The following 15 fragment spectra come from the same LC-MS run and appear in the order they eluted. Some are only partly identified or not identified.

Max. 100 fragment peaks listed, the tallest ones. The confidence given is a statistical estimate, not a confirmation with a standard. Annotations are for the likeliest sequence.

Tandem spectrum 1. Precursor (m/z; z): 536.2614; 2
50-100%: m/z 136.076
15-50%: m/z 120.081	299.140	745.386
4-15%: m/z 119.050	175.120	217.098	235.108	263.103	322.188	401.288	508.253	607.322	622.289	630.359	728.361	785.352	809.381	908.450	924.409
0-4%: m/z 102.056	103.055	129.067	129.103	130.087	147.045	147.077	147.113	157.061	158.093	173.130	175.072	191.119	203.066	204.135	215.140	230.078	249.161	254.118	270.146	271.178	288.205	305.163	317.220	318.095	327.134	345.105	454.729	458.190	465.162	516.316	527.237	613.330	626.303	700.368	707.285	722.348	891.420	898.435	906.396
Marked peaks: 175.120 y1 +R, 288.205 y2 +L, 401.288 y3 +L, 516.316 y4 +D, 630.359 y5 +N, 745.386 y6 +N(deam), 908.450 y7 +Y, 454.729 y7²⁺, 327.134 b2 +YY, 158.093 y1-NH3, 271.178 y2-NH3, 613.330 y5-NH3, 728.361 y6-NH3, 891.420 y7-NH3, 299.140 a2, 230.078 int. N(deam)N, 345.105 int. N(deam)ND, 458.190 int. N(deam)NDL, 136.076 imm(Y)
Best match: YYN(deam)NDLLR
ID confidence: very high, 99%
Formula: C48H70N12O16
Share of listed intensity explained: 62%

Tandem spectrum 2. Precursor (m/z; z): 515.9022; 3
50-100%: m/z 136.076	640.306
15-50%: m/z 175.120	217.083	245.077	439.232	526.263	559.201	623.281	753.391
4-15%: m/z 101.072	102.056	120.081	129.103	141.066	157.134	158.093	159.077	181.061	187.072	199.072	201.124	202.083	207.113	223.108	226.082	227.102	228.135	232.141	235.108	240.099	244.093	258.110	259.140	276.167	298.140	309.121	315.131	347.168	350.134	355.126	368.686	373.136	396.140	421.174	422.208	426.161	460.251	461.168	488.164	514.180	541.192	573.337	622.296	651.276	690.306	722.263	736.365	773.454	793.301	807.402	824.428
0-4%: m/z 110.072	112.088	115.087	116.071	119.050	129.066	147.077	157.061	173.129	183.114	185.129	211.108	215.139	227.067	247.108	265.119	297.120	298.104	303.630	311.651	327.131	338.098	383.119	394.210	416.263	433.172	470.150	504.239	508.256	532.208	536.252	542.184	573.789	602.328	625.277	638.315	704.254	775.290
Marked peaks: 175.120 y1 +R, 276.167 y2 +T, 439.232 y3 +Y, 526.263 y4 +S, 640.306 y5 +N, 753.391 y6 +I, 824.428 y7 +A, 245.077 b2 +N(deam)E, 373.136 b3 +Q, 488.164 b4 +D, 559.201 b5 +A, 722.263 b6 +Y, 793.301 b7 +A, 158.093 y1-NH3, 259.140 y2-NH3, 422.208 y3-NH3, 508.256 y4-H2O, 622.296 y5-H2O, 623.281 y5-NH3, 311.651 y5-H2O²⁺, 736.365 y6-NH3, 368.686 y6-NH3²⁺, 807.402 y7-NH3, 227.067 b2-H2O, 355.126 b3-H2O, 470.150 b4-H2O, 541.192 b5-H2O, 704.254 b6-H2O, 775.290 b7-H2O, 217.083 a2, 157.134 int. AI-CO, 159.077 int. DA-CO, 185.129 int. AI, 187.072 int. DA, 202.083 int. NS, 207.113 int. AY-CO, 228.135 int. IN, 235.108 int. AY, 240.099 int. EQ-H2O, 244.093 int. QD, 247.108 int. YT-H2O, 258.110 int. EQ, 265.119 int. YT, 315.131 int. QDA, 350.134 int. DAY, 421.174 int. DAYA, 101.072 imm(Q), 102.056 imm(E), 112.088 imm(R-NH3), 136.076 imm(Y)
Best match: N(deam)EQDAYAINSYTR
ID confidence: high, 90%
Other candidates: NEQ(deam)DAYAINSYTR (very low, 5%)
The peaks do not settle the modification site.
Formula: C65H96N18O26
Share of listed intensity explained: 74%

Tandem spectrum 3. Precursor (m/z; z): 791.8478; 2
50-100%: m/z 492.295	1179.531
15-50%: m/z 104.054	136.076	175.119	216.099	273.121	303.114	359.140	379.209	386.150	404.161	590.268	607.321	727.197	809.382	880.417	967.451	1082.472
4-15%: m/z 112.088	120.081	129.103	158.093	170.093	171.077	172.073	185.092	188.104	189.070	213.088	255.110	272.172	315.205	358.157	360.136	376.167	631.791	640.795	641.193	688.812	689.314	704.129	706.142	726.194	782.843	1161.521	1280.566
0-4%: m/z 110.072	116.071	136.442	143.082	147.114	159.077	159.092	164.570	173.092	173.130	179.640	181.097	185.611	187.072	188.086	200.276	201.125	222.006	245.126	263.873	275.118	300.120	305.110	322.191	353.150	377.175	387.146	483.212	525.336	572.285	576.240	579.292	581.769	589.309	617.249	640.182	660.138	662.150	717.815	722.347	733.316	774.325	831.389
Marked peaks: 175.119 y1 +R, 322.191 y2 +F, 379.209 y3 +G, 492.295 y4 +L, 607.321 y5 +N(deam), 722.347 y6 +D, 809.382 y7 +S, 880.417 y8 +A, 967.451 y9 +S, 1082.472 y10 +D, 1179.531 y11 +P, 590.268 y11²⁺, 1280.566 y12 +T, 640.795 y12²⁺, 189.070 b2 +MG, 303.114 b3 +N, 404.161 b4 +T, 158.093 y1-NH3, 1161.521 y11-H2O, 631.791 y12-H2O²⁺, 688.812 y13-H2O²⁺, 717.815 y14-NH3²⁺, 386.150 b4-H2O, 275.118 a3, 376.167 a4, 782.843 precursor-H2O²⁺, 159.077 int. SA, 172.073 int. GN, 185.092 int. PD-CO, 188.104 int. NT-CO, 213.088 int. PD, 216.099 int. NT, 255.110 int. GNT-H2O, 273.121 int. GNT, 300.120 int. PDS, 104.054 imm(M), 112.088 imm(R-NH3), 120.081 imm(F)
Best match: MGNTPDSASDN(deam)LGFR
ID confidence: very high, 99%
Formula: C64H99N19O26S
Share of listed intensity explained: 73%

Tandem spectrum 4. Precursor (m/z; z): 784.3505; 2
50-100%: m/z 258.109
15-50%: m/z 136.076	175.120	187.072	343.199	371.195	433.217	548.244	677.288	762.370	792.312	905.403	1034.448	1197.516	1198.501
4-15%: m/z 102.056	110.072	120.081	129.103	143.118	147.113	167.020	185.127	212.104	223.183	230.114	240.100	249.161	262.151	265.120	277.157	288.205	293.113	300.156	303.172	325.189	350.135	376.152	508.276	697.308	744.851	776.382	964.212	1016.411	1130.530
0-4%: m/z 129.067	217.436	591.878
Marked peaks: 175.120 y1 +R, 262.151 y2 +S, 433.217 y4 +GN, 548.244 y5 +N(deam), 677.288 y6 +E, 792.312 y7 +D, 905.403 y8 +L, 1034.448 y9 +E, 1197.516 y10 +Y, 187.072 b2 +AD, 258.109 b3 +A, 371.195 b4 +L, 776.382 b7 +YEL, 240.100 b3-H2O, 230.114 a3, 343.199 a4, 185.127 int. AL, 249.161 int. LY-CO, 265.120 int. YE-CO, 277.157 int. LY, 293.113 int. YE, 300.156 int. DAL, 102.056 imm(E), 136.076 imm(Y)
Best match: ADALYELDEN(deam)GNSR
ID confidence: very high, 99%
Formula: C64H98N18O28
Share of listed intensity explained: 77%

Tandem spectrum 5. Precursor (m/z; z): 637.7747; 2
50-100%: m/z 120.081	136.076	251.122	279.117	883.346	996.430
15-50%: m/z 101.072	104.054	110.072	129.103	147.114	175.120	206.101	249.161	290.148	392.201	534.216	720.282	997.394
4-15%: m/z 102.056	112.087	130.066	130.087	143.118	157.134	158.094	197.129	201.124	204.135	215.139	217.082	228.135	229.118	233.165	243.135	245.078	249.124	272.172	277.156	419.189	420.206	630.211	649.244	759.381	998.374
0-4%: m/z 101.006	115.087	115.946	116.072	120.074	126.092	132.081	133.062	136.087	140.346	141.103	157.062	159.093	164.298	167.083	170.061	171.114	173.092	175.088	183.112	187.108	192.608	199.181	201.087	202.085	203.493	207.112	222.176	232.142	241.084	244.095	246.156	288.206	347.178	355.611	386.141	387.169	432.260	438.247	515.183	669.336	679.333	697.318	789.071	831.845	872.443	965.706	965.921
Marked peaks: 175.120 y1 +R, 290.148 y2 +D, 419.189 y3 +E, 534.216 y4 +N(deam), 649.244 y5 +D, 720.282 y6 +A, 883.346 y7 +Y, 996.430 y8 +L, 279.117 b2 +MF, 392.201 b3 +L, 158.094 y1-NH3, 251.122 a2, 217.082 int. N(deam)E-CO, 245.078 int. N(deam)E, 249.161 int. LY-CO, 277.156 int. LY, 102.056 imm(E), 104.054 imm(M), 112.087 imm(R-NH3), 120.081 imm(F), 136.076 imm(Y)
Best match: MFLYADN(deam)EDR
ID confidence: very high, 99%
Formula: C55H79N13O20S
Share of listed intensity explained: 63%

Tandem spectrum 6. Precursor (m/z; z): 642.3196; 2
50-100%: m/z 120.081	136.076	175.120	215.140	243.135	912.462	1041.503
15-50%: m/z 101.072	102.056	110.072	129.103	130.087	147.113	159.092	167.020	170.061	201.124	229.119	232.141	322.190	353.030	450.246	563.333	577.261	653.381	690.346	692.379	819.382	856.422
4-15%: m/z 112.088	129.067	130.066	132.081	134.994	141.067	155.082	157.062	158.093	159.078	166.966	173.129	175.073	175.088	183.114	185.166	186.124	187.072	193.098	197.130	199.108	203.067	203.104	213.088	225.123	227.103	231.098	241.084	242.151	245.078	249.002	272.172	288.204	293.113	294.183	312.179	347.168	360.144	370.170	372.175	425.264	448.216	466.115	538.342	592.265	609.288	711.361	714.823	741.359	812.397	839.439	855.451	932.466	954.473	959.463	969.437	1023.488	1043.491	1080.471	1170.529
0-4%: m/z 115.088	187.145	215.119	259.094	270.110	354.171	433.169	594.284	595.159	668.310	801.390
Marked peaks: 175.120 y1 +R, 322.190 y2 +F, 450.246 y3 +Q, 563.333 y4 +L, 692.379 y5 +E, 855.451 y6 +Y, 912.462 y7 +G, 1041.503 y8 +Q(deam), 243.135 b2 +LE, 372.175 b3 +Q(deam), 592.265 b5 +GY, 158.093 y1-NH3, 448.216 y7-NH3²⁺, 1023.488 y8-H2O, 577.261 y9-NH3²⁺, 225.123 b2-H2O, 354.171 b3-H2O, 215.140 a2, 159.078 int. Q(deam)G-CO, 187.072 int. Q(deam)G, 231.098 int. EQ(deam)-CO, 241.084 int. EQ(deam)-H2O, 242.151 int. LQ, 259.094 int. EQ(deam), 293.113 int. YE, 101.072 imm(Q), 102.056 imm(E), 112.088 imm(R-NH3), 120.081 imm(F), 136.076 imm(Y)
Best match: LEQ(deam)GYELQFR
ID confidence: very high, 99%
Formula: C58H86N14O19
Share of listed intensity explained: 53%

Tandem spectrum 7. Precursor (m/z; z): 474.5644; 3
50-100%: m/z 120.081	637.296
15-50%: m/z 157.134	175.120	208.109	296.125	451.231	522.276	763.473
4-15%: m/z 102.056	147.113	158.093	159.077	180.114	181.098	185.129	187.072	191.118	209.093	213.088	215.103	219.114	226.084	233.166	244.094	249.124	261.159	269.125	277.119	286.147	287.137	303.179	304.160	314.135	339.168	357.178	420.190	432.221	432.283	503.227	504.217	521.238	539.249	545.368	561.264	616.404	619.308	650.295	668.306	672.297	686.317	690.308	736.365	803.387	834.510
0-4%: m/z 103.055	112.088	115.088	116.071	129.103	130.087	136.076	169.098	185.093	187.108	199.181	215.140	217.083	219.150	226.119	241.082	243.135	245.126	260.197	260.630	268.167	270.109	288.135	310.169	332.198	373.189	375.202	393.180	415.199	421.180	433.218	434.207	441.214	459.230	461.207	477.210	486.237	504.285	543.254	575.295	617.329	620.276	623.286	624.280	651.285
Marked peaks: 175.120 y1 +R, 304.160 y2 +E, 451.231 y3 +F, 637.296 y5 +DA, 736.365 y6 +V, 226.119 b2 +QP, 539.249 b5 +PDT, 686.317 b6 +F, 158.093 y1-NH3, 287.137 y2-NH3, 433.218 y3-H2O, 434.207 y3-NH3, 208.109 b2-H2O, 209.093 b2-NH3, 420.190 b4-H2O, 521.238 b5-H2O, 668.306 b6-H2O, 159.077 int. DA-CO, 185.093 int. PD-CO, 187.072 int. DA, 187.108 int. VD-CO, 191.118 int. AF-CO, 213.088 int. PD, 215.103 int. VD, 217.083 int. DT, 219.114 int. AF, 249.124 int. TF, 277.119 int. FE, 296.125 int. PDT-H2O, 314.135 int. PDT, 461.207 int. PDTF, 102.056 imm(E), 112.088 imm(R-NH3), 120.081 imm(F)
Best match: QPPDTFVDAFER
ID confidence: very high, 99%
Formula: C64H92N16O21
Share of listed intensity explained: 56%

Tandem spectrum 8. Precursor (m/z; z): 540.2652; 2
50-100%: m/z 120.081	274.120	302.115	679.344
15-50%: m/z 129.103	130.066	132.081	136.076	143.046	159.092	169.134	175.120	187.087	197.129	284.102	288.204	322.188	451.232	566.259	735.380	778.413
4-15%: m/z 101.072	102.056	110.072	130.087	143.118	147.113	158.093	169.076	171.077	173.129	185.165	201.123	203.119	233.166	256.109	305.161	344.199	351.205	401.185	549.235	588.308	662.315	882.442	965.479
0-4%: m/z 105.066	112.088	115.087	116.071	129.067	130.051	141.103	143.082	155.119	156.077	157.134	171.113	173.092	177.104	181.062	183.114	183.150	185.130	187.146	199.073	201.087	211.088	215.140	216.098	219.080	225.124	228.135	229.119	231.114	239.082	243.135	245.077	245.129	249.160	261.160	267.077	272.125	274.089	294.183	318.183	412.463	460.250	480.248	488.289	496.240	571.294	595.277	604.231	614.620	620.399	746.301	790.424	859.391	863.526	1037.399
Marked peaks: 175.120 y1 +R, 322.188 y2 +F, 451.232 y3 +E, 566.259 y4 +N(deam), 679.344 y5 +L, 778.413 y6 +V, 302.115 b2 +DW, 401.185 b3 +V, 158.093 y1-NH3, 305.161 y2-NH3, 549.235 y4-NH3, 662.315 y5-NH3, 284.102 b2-H2O, 274.120 a2, 201.123 int. LN(deam)-CO, 229.119 int. LN(deam), 245.077 int. N(deam)E, 102.056 imm(E), 112.088 imm(R-NH3), 120.081 imm(F), 159.092 imm(W)
Best match: DWVLN(deam)EFR
ID confidence: very high, 99%
Formula: C50H70N12O15
Share of listed intensity explained: 54%

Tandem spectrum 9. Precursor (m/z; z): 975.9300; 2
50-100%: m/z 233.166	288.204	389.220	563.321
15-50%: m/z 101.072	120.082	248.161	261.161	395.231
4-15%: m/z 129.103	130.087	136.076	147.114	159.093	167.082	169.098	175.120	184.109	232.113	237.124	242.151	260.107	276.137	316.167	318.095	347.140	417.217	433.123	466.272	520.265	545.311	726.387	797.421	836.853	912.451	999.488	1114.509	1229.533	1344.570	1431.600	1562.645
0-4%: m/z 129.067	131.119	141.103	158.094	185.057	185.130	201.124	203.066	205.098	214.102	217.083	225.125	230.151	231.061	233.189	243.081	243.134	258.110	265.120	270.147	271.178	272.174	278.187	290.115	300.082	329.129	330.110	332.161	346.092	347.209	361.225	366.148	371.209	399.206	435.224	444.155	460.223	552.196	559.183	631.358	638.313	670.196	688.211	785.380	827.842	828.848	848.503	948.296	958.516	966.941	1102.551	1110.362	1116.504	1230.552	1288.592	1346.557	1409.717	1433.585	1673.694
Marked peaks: 147.114 y1 +K, 248.161 y2 +T, 395.231 y3 +F, 466.272 y4 +A, 563.321 y5 +P, 726.387 y6 +Y, 797.421 y7 +A, 912.451 y8 +D, 999.488 y9 +S, 1114.509 y10 +D, 1229.533 y11 +D, 1344.570 y12 +N(deam), 1431.600 y13 +S, 1562.645 y14 +M, 261.161 b2 +FL, 389.220 b3 +Q, 520.265 b4 +M, 129.103 y1-H2O, 130.087 y1-NH3, 230.151 y2-H2O, 545.311 y5-H2O, 836.853 y15-H2O²⁺, 371.209 b3-H2O, 233.166 a2, 361.225 a3, 141.103 int. PA-CO, 169.098 int. PA, 185.057 int. SN(deam)-H2O, 203.066 int. SN(deam), 231.061 int. N(deam)D, 232.113 int. QM-CO, 242.151 int. LQ, 260.107 int. QM, 300.082 int. SN(deam)D-H2O, 316.167 int. PAF, 318.095 int. SN(deam)D, 329.129 int. QMS-H2O, 332.161 int. AYP, 346.092 int. N(deam)DD, 347.140 int. QMS, 417.217 int. PAFT, 433.123 int. SN(deam)DD, 460.223 int. LQMS, 101.072 imm(Q), 120.082 imm(F), 136.076 imm(Y)
Best match: FLQMSN(deam)DDSDAYPAFTK
ID confidence: very high, 99%
Formula: C86H123N19O31S
Share of listed intensity explained: 75%

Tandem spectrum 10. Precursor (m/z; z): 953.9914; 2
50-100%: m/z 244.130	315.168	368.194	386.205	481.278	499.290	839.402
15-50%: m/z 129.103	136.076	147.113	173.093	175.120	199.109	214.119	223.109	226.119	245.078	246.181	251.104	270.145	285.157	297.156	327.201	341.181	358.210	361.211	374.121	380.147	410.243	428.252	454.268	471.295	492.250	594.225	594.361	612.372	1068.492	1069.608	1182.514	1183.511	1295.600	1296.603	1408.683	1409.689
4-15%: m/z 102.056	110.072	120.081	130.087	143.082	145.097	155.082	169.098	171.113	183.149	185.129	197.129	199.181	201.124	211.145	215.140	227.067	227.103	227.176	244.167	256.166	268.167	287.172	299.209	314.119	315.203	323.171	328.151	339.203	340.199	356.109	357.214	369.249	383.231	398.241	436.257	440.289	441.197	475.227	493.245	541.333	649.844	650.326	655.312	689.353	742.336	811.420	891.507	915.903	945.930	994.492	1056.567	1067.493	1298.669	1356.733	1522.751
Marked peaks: 147.113 y1 +K, 246.181 y2 +V, 361.211 y3 +D, 492.250 y4 +M, 655.312 y5 +Y, 839.402 y7 +PS, 1067.493 y9 +NN, 1182.514 y10 +N(deam), 1295.600 y11 +L, 1408.683 y12 +I, 173.093 b2 +TA, 244.130 b3 +A, 315.168 b4 +A, 386.205 b5 +A, 499.290 b6 +I, 612.372 b7 +I, 129.103 y1-H2O, 130.087 y1-NH3, 475.227 y4-NH3, 155.082 b2-H2O, 226.119 b3-H2O, 297.156 b4-H2O, 368.194 b5-H2O, 481.278 b6-H2O, 594.361 b7-H2O, 145.097 a2, 287.172 a4, 358.210 a5, 471.295 a6, 143.082 int. AA, 185.129 int. AI, 199.181 int. II-CO, 214.119 int. AAA, 223.109 int. SY-CO, 227.176 int. II, 251.104 int. SY, 256.166 int. AAI, 285.157 int. AAAA, 327.201 int. AAAI, 369.249 int. AAII, 594.225 int. PSYMD, 136.076 imm(Y), 1068.492 y9 iso1, 1183.511 y10 iso1, 1296.603 y11 iso1, 1409.689 y12 iso1
Best match: TAAAAIILN(deam)NNPSYMDVK
ID confidence: high, 95%
Formula: C83H135N21O28S
Share of listed intensity explained: 69%

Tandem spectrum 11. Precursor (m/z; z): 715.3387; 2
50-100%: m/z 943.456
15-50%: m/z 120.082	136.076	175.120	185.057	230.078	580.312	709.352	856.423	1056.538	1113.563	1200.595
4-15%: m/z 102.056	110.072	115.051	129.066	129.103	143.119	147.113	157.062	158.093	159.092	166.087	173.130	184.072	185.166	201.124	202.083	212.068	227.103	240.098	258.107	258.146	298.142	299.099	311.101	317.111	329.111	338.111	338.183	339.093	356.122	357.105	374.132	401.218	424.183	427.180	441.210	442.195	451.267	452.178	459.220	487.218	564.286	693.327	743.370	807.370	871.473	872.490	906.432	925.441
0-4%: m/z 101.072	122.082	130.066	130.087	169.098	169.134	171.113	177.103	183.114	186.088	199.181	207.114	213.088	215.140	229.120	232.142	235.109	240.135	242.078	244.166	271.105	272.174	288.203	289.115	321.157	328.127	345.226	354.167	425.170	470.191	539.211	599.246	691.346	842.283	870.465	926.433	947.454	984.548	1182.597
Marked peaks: 175.120 y1 +R, 338.183 y2 +Y, 451.267 y3 +L, 580.312 y4 +E, 709.352 y5 +E, 856.423 y6 +F, 943.456 y7 +S, 1056.538 y8 +L, 1113.563 y9 +G, 1200.595 y10 +S, 230.078 b2 +NN(deam), 317.111 b3 +S, 374.132 b4 +G, 487.218 b5 +L, 158.093 y1-NH3, 321.157 y2-NH3, 691.346 y5-H2O, 925.441 y7-H2O, 926.433 y7-NH3, 212.068 b2-H2O, 299.099 b3-H2O, 356.122 b4-H2O, 357.105 b4-NH3, 470.191 b5-NH3, 202.083 a2, 289.115 a3, 459.220 a5, 143.119 int. GL-CO, 171.113 int. GL, 173.130 int. LS-CO, 183.114 int. LS-H2O, 201.124 int. LS, 207.114 int. SF-CO, 235.109 int. SF, 240.135 int. SGL-H2O, 258.146 int. SGL, 102.056 imm(E), 120.082 imm(F), 136.076 imm(Y)
Best match: NN(deam)SGLSFEELYR
ID confidence: moderate, 80%
Other candidates: N(deam)NSGLSFEELYR (very low, 20%)
The peaks do not settle the modification site.

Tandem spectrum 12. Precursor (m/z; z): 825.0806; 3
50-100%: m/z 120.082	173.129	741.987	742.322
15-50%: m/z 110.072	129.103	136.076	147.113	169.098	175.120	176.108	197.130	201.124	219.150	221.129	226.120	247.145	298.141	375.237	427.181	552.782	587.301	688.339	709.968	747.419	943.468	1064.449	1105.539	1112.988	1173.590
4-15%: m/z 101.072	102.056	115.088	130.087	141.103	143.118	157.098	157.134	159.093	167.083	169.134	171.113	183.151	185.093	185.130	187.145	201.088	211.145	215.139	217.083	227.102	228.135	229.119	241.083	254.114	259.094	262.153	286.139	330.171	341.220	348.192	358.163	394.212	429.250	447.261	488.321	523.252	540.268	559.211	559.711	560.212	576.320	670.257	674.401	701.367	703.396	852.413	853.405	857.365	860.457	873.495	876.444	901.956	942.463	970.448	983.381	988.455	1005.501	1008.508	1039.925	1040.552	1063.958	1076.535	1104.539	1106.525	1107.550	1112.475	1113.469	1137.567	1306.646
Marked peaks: 175.120 y1 +R, 262.153 y2 +S, 375.237 y3 +L, 488.321 y4 +I, 674.401 y5 +W, 552.782 y9²⁺, 688.339 y12²⁺ +PSS, 247.145 b2 +FV, 1040.552 y9-CH4SO, 1105.539 y20-NH3²⁺, 219.150 a2, 298.141 int. PAE, 394.212 int. PQPA, 427.181 int. PAEE, 523.252 int. PQPAE, 540.268 int. PAEEL, 101.072 imm(Q), 102.056 imm(E), 120.082 imm(F), 159.093 imm(W)
Best match: FVPQPAEELSPSSPM(ox)DAWILSR
ID confidence: high, 90%
Formula: C111H169N27O35S
Share of listed intensity explained: 24%

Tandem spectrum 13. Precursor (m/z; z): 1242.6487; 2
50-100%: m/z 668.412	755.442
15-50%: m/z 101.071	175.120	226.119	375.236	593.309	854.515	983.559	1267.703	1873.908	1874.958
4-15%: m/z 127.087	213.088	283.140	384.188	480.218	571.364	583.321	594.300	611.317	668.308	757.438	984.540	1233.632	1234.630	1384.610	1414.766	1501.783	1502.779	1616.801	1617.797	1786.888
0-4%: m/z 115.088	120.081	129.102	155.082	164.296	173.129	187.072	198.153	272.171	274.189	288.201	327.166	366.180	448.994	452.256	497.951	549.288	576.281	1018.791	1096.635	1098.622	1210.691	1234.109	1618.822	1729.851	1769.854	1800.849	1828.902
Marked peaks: 175.120 y1 +R, 274.189 y2 +V, 375.236 y3 +T, 571.364 y5 +PV, 668.412 y6 +P, 755.442 y7 +S, 854.515 y8 +V, 983.559 y9 +E, 1096.635 y10 +L, 1210.691 y11 +N, 1267.703 y12 +G, 1414.766 y13 +F, 1501.783 y14 +S, 155.082 b2 +GP, 283.140 b3 +Q, 384.188 b4 +T, 611.317 b7 +GGI, 1729.851 b18, 366.180 b4-H2O, 480.218 b6-H2O, 593.309 b7-H2O, 594.300 b7-NH3, 127.087 a2, 583.321 a7, 1233.632 precursor-H2O²⁺, 1234.109 precursor-NH3²⁺, 226.119 int. PQ, 327.166 int. PQT, 101.071 imm(Q), 120.081 imm(F), 1502.779 y14 iso1
Best match: GPQTGGISGLDSFGNLEVSPPVTVR
ID confidence: very high, 99%
Formula: C108H174N30O37
Share of listed intensity explained: 74%

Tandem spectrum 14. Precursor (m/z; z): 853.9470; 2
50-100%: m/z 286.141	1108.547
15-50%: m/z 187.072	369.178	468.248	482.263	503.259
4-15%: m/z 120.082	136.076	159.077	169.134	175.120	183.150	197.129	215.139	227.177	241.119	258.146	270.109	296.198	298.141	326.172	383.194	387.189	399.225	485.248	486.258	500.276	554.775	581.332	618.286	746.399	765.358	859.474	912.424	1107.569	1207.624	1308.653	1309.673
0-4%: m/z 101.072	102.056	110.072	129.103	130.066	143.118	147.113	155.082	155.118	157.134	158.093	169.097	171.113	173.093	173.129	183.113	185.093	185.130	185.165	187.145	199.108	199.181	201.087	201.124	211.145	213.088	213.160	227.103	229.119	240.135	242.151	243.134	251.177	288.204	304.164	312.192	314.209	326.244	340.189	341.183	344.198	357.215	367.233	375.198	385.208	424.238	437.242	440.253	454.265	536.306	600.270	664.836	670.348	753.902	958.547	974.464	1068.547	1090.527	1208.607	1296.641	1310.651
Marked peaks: 175.120 y1 +R, 304.164 y2 +E, 375.198 y3 +A, 503.259 y4 +Q, 618.286 y5 +N(deam), 765.358 y6 +F, 912.424 y7 +F, 1108.547 y9 +PV, 554.775 y9²⁺, 1207.624 y10 +V, 1308.653 y11 +T, 187.072 b2 +DA, 286.141 b3 +V, 399.225 b4 +I, 500.276 b5 +T, 158.093 y1-NH3, 485.248 y4-H2O, 600.270 y5-H2O, 1090.527 y9-H2O, 482.263 b5-H2O, 581.332 b6-H2O, 159.077 a2, 258.146 a3, 143.118 int. AV-CO, 169.134 int. VP-CO, 171.113 int. AV, 173.093 int. AE-CO, 173.129 int. TV-CO, 183.113 int. TV-H2O, 185.165 int. VI-CO, 187.145 int. IT-CO, 197.129 int. VP, 201.087 int. AE, 201.124 int. TV, 213.160 int. VI, 215.139 int. IT, 296.198 int. VPV, 314.209 int. VIT, 344.198 int. PVF, 101.072 imm(Q), 102.056 imm(E), 120.082 imm(F)
Best match: DAVITVPVFFN(deam)QAER
ID confidence: very high, 99%
Formula: C78H119N19O24
Share of listed intensity explained: 67%

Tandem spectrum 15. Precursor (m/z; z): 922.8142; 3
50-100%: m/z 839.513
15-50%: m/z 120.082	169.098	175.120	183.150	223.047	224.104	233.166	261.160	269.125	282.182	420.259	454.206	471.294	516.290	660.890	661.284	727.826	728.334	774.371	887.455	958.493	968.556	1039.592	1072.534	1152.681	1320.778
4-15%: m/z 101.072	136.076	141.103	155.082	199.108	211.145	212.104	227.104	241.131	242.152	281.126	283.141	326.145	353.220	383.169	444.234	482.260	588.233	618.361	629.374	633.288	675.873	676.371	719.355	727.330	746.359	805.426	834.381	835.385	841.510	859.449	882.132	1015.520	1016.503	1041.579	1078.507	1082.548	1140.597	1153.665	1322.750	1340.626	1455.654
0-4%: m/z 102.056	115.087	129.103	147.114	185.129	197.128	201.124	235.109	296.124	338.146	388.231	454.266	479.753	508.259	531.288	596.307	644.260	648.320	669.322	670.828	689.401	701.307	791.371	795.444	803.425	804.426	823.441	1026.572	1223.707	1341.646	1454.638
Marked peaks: 175.120 y1 +R, 388.231 y3 +NV, 516.290 y4 +Q, 629.374 y5 +I, 839.513 y7 +PL, 420.259 y7²⁺, 968.556 y8 +E, 1039.592 y9 +A, 1152.681 y10 +L, 1223.707 y11 +A, 1320.778 y12 +P, 660.890 y12²⁺, 212.104 int. GGP, 242.152 int. IAG, 269.125 int. PGN, 282.182 int. PAL, 283.141 int. NPA, 326.145 int. GPGN, 353.220 int. PALA, 482.260 int. PALAE, 101.072 imm(Q), 102.056 imm(E), 136.076 imm(Y)
Best match: (ac)-M(ox)EYDGILIAGGPGNPALAEPLIQNVR
ID confidence: high, 90%
Formula: C122H196N32O39S
Share of listed intensity explained: 38%

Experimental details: The analysed material came from Homo sapiens. Cleavage enzyme: trypsin. The fragmentation method was HCD.